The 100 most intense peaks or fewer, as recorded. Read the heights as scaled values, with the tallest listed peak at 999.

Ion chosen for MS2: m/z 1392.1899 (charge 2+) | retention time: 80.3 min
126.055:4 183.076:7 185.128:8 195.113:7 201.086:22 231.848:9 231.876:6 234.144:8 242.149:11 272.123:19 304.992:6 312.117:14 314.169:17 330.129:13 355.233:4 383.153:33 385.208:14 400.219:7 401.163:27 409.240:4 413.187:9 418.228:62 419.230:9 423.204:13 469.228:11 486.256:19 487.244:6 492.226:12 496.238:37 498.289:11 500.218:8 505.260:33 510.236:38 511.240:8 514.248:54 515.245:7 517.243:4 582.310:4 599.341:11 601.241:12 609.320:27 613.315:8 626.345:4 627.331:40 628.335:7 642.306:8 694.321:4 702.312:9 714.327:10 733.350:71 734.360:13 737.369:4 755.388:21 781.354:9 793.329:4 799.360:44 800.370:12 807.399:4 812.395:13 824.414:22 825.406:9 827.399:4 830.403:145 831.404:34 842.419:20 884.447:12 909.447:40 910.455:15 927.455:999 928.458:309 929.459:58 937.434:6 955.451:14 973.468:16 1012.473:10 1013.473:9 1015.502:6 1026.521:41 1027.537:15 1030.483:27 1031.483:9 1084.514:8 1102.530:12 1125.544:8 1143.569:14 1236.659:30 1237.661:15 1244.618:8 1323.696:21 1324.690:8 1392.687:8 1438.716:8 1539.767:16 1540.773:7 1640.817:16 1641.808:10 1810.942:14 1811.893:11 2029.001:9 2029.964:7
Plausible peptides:
1. EAEALLQSMGLTTDSPIVPPPMSPSSK - firm, 99%
Molecular formula: C120H199N29O42S2 | Bond coverage: 21 of 26 | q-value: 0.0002 | Protein match: Cytoplasmic dynein 1 intermediate chain 2 (Dync1i2, O88487) | Location: 59-85 | Organism: Mus musculus | Observed mass: 2782.365 Da
Fragment annotation: {"927.455": "y9", "928.458": "y9 M+1", "830.403": "y8", "733.350": "y7", "418.228": "y4", "929.459": "y9 M+2", "514.248": "b5", "1026.521": "y10", "909.447": "y9-H2O", "627.331": "b6", "510.236": "int PPPMS", "496.238": "b5-H2O", "831.404": "y8 M+1", "505.260": "y5", "383.153": "b4-H2O", "1236.659": "y12", "1030.483": "b10", "609.320": "b6-H2O", "401.163": "b4", "201.086": "b2", "824.414": "b8-H2O", "1323.696": "y13", "755.388": "b7", "842.419": "b8", "272.123": "int AEA", "486.256": "a5", "314.169": "int EAL", "1539.767": "y15", "1640.817": "y16", "973.468": "b9", "910.455": "y9-H2O M+1", "1237.661": "y12 M+1", "312.117": "b3-H2O", "385.208": "int AEAL", "955.451": "b9-H2O", "1143.569": "b11", "330.129": "b3", "423.204": "int PPPM", "734.360": "y7 M+1", "812.395": "y8-H2O", "242.149": "int LQ", "1641.808": "y16 M+1", "1012.473": "b10-H2O", "419.230": "y4 M+1", "2029.001": "y20", "1031.483": "b10 M+1", "1013.473": "b10-H2O M+1", "825.406": "b8-NH3", "1324.690": "y13 M+1", "1438.716": "y14", "1125.544": "b11-H2O", "1244.618": "b12", "511.240": "int PPPMS M+1", "500.218": "int PMSPS", "185.128": "int AL", "234.144": "y2", "400.219": "y4-H2O", "183.076": "b2-H2O", "1540.773": "y15 M+1", "195.113": "int PP", "628.335": "b6 M+1", "487.244": "y5-H2O", "355.233": "int LLQ", "737.369": "b7-H2O"}

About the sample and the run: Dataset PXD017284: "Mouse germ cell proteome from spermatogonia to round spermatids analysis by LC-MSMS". The sample comes from Mus musculus. The sample: material: male germ cells; fraction: fraction 3. The proteins were cleaved with trypsin. Note that the data were acquired on Q Exactive HF with HCD fragmentation.